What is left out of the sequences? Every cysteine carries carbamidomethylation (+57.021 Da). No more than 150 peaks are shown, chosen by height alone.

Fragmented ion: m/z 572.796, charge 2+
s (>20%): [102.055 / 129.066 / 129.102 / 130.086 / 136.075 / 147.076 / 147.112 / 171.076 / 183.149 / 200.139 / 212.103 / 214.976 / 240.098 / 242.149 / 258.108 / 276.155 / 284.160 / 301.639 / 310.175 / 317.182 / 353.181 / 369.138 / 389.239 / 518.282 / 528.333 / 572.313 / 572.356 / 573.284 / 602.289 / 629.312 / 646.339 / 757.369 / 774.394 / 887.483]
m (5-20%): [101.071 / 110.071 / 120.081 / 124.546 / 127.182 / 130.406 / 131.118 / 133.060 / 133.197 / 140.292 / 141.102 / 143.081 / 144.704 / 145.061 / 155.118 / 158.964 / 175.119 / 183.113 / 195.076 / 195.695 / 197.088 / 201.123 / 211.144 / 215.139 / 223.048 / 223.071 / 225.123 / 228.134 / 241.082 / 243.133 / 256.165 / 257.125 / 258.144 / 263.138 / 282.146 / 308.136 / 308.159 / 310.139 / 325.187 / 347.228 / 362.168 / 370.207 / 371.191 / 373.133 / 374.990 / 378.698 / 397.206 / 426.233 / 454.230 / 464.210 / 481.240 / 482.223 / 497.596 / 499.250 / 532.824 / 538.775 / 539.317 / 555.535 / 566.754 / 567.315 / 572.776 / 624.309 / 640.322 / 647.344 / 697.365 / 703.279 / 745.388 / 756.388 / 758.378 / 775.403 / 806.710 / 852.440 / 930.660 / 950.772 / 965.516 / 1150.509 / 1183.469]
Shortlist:
- EQIQQELEK - almost certain, 99%
Calculated monoisotopic mass: 1143.5772 Da | Residues whose order the peaks leave open: E1-Q2
Matched peaks: 101.071 -> Q immonium, 102.055 -> a1+, 129.102 -> y1-H2O+, 130.086 -> y1-NH3+, 147.112 -> y1+, 240.098 -> b2-H2O+, 241.082 -> b2-NH3+, 258.108 -> b2+, 258.144 -> y2-H2O+, 276.155 -> y2+, 353.181 -> b3-H2O+, 370.207 -> int QIQ, 371.191 -> b3+, 378.698 -> y6-H2O++, 389.239 -> y3+, 481.240 -> b4-H2O+, 482.223 -> b4-NH3+, 499.250 -> b4+, 518.282 -> y4+, 629.312 -> y5-NH3+, 646.339 -> y5+, 647.344 -> y5+ 13C, 756.388 -> y6-H2O+, 757.369 -> y6-NH3+, 758.378 -> y6-NH3+ 13C, 774.394 -> y6+, 775.403 -> y6+ 13C, 887.483 -> y7+

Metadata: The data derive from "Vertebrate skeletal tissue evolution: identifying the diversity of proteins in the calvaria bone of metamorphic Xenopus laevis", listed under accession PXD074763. Organism(s): Xenopus laevis. Sample conditions: material: calvaria bone (frontoparietal); time: stage NF60 (metamorphic tadpole). Cleaved with trypsin. For these measurements the instrument was Q Exactive HF-X and fragmentation was done by HCD.